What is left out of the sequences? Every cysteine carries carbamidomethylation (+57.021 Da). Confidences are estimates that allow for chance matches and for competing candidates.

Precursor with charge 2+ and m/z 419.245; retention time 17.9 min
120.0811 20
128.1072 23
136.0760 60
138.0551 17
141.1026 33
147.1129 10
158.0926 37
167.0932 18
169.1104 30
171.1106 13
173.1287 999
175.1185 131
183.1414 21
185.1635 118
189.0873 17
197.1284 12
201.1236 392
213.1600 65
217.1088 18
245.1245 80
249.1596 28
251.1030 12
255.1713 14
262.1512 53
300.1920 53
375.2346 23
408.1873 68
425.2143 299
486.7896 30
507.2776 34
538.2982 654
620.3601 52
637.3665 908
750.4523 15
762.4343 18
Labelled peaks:
175.12,y1
262.15,y2
425.21,y3
538.30,y4
637.37,y5
750.45,y6
201.12,b2
300.19,b3
158.09,y1-NH3
245.12,y2-NH3
408.19,y3-NH3
173.13,a2
185.16,internal LV-CO
213.16,internal LV
251.10,internal YS
136.08,imm. Y
Peptide call: SLVLYSR
Certainty: very high
Modifications: none; Intensity explained: 90%; From protein: Vitamin D-binding protein (GC, P02774); Species: Homo sapiens; Residues the ladder does not order: none

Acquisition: organism=Homo sapiens. Recorded for this sample: material: amniotic fluid. The protease here was trypsin. For these measurements the instrument was Orbitrap Exploris 480.